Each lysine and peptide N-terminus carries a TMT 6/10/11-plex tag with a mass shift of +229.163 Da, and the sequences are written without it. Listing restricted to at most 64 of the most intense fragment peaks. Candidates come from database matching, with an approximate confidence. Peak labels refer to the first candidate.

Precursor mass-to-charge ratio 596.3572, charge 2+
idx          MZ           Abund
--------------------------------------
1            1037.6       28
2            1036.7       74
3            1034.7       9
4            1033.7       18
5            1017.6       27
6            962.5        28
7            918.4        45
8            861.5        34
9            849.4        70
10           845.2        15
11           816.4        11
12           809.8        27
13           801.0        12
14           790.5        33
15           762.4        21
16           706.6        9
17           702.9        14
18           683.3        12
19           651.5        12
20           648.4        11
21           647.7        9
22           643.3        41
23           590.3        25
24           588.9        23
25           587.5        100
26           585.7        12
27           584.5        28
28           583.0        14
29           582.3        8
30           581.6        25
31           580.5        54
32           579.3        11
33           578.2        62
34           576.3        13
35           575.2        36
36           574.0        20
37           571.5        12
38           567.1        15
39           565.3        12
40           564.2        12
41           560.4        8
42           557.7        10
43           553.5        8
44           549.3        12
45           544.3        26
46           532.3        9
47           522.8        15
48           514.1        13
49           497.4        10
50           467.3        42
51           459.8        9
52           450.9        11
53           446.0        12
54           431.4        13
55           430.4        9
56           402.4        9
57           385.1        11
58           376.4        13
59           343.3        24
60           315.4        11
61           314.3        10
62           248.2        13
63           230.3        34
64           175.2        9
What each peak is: 175.2 (y1 +R) | 549.3 (y5) | 648.4 (y6 +V) | 762.4 (y7 +N) | 849.4 (y8 +S) | 343.3 (b1 +L) | 430.4 (b2 +S) | 544.3 (b3 +N) | 643.3 (b4 +V) | 790.5 (b5 +F) | 861.5 (b6 +A) | 918.4 (b7 +G) | 1017.6 (b8 +V) | 532.3 (y5-17) | 402.4 (a2 or y4) | 587.5 (precursor-18^2)
Match: LSNVFAGVR
Est. probability: 99%
Modifications: only the fixed ones
Formula: C51[13C]4H91N14[15N]O14
Theoretical neutral mass: 1190.6974 Da
Bond coverage: 8 of 8
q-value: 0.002
From protein: Hormone-sensitive lipase (Lipe, P54310)
Protein positions: 33-41
Protein's organism: Mus musculus
Order taken from the database: none

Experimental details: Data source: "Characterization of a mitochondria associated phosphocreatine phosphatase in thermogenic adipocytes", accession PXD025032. The specimen is from Mus musculus. Digestion was done with trypsin. The measurements used Orbitrap Fusion Lumos as the mass spectrometer and CID for fragmentation. Fragment m/z values are accurate only to about 0.5.